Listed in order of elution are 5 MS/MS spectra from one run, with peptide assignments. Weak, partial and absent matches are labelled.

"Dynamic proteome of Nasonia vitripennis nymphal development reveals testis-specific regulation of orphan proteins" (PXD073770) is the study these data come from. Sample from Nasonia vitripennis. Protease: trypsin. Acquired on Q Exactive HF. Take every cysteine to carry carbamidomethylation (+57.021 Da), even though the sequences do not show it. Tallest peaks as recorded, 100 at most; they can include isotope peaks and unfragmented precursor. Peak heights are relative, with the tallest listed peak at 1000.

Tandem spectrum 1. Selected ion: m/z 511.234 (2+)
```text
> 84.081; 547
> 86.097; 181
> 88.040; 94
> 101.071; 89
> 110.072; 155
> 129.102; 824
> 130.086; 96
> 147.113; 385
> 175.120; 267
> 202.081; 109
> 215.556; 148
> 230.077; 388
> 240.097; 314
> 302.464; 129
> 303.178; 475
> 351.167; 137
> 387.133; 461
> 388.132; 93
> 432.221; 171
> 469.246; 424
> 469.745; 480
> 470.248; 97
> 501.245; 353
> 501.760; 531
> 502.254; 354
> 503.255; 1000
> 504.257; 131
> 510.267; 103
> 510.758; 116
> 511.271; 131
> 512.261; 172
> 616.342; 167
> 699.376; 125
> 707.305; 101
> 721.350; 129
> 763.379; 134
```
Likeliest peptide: NDAEIQGM[+15.9949]K
Confidence in the match: likely
Other possibilities: none found
Peak identities:
84.081	K-NH3 immonium
86.097	L/I immonium
88.040	D immonium
101.071	Q immonium
129.102	y1-H2O
130.086	y1-NH3
147.113	y1
202.081	a2
230.077	b2
351.167	y3
721.350	y6

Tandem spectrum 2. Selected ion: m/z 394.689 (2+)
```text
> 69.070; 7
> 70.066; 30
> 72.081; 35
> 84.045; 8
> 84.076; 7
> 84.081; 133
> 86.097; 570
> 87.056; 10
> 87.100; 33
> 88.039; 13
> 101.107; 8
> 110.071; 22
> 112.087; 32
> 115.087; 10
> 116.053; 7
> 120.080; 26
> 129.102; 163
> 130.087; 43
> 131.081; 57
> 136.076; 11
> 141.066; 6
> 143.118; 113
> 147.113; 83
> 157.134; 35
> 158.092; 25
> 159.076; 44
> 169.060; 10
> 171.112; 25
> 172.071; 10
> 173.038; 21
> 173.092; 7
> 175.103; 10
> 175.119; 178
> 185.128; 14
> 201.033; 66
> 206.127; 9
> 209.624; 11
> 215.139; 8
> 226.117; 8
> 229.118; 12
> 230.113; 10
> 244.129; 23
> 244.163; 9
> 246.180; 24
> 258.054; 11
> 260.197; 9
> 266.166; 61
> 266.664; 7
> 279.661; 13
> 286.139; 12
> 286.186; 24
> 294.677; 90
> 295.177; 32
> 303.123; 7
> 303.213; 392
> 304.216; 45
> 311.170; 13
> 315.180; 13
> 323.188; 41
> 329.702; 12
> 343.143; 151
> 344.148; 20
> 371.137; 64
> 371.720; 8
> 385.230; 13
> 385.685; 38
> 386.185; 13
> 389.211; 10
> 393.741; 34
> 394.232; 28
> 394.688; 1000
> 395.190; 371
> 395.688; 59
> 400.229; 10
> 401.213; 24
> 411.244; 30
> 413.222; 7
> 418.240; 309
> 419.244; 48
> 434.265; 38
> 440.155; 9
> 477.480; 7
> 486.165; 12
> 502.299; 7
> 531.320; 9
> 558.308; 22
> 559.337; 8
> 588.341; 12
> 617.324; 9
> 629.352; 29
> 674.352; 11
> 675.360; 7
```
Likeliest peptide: no confident match

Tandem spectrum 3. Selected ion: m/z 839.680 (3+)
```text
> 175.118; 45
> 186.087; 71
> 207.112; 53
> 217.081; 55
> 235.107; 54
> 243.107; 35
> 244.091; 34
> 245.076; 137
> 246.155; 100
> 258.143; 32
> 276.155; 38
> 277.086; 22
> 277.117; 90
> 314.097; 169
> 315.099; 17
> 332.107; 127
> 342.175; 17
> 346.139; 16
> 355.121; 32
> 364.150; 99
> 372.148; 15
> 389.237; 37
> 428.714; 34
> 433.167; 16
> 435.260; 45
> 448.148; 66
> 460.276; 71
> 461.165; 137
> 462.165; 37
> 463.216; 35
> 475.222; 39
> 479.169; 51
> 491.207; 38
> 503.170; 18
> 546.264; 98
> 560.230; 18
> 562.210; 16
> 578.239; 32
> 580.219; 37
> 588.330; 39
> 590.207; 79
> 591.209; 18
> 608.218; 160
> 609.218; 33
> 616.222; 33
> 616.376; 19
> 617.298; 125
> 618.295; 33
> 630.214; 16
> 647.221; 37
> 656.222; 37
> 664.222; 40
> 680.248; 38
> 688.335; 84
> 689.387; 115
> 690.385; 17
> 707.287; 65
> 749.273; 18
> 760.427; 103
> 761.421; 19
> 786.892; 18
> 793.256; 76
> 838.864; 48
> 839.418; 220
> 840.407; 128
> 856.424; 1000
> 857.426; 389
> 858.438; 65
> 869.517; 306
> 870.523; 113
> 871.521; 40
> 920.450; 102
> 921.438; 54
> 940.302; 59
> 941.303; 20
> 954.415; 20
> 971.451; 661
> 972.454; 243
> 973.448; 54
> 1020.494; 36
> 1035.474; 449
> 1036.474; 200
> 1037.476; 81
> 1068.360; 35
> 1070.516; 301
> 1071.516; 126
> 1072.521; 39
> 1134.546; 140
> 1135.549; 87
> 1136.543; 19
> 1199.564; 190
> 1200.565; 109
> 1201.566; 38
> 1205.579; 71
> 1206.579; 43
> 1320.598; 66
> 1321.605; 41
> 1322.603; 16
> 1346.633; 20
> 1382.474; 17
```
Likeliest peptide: unidentified
Several fragments fit a peptide of similar m/z: NADM[+15.9949]SEEM[+15.9949]QQDAVDCATQALEK, charge 3, m/z 839.34; its peaks: b2 186.087, y2 276.155, y3 389.237, b4 448.148, y4 460.276, b6 664.222, y6 689.387, y8 920.450, b8 940.302, y9 1035.474, b9 1068.360, y10 1134.546, y11 1205.579, b12 1382.474

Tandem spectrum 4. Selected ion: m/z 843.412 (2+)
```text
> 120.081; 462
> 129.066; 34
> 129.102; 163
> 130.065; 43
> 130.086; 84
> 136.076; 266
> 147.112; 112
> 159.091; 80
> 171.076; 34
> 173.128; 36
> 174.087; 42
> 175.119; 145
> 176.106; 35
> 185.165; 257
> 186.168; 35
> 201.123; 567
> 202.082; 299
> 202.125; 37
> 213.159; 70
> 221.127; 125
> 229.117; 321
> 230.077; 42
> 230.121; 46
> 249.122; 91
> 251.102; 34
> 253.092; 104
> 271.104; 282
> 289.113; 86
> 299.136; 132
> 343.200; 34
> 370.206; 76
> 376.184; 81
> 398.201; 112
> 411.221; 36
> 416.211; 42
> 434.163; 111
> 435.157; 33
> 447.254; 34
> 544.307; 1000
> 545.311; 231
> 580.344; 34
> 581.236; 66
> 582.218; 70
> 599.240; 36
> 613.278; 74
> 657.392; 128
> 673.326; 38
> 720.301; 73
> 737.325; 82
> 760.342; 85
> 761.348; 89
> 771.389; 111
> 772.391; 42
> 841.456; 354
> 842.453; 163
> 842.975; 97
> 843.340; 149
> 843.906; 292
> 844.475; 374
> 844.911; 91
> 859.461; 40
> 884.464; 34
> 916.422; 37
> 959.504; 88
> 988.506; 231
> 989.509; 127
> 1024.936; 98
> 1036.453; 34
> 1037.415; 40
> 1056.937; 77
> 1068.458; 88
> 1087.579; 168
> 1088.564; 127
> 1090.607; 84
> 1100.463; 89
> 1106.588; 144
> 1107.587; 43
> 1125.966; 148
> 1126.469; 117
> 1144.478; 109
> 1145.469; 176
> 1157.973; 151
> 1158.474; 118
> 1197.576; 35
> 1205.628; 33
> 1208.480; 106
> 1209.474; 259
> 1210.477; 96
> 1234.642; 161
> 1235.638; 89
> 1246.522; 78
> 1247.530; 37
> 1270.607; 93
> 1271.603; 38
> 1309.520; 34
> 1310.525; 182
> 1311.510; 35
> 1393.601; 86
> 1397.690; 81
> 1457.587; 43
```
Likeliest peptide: no peptide assigned

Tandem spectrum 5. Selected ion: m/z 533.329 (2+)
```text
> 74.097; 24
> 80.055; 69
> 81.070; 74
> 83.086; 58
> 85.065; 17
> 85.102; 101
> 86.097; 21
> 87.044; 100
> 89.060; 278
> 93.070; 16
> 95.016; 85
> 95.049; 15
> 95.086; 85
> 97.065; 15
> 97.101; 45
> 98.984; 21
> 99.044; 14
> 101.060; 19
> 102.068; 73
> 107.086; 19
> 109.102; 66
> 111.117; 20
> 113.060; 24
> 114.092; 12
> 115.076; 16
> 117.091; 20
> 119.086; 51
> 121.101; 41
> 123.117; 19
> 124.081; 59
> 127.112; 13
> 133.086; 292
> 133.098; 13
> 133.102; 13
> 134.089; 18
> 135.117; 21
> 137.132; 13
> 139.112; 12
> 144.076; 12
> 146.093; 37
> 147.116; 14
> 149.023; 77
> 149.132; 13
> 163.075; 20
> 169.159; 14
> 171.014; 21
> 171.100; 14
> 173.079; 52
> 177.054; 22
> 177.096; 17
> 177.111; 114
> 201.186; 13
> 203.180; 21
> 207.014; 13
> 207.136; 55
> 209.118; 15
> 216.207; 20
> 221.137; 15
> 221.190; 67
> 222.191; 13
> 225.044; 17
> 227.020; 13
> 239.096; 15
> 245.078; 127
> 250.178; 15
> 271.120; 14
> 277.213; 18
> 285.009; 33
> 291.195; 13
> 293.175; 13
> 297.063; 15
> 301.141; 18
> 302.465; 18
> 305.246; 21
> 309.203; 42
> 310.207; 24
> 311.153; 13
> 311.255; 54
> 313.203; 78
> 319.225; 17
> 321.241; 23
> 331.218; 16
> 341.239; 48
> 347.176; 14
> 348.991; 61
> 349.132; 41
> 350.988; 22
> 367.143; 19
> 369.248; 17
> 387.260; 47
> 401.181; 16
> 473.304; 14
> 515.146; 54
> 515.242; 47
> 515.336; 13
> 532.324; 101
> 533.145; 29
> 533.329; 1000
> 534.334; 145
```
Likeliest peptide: not identified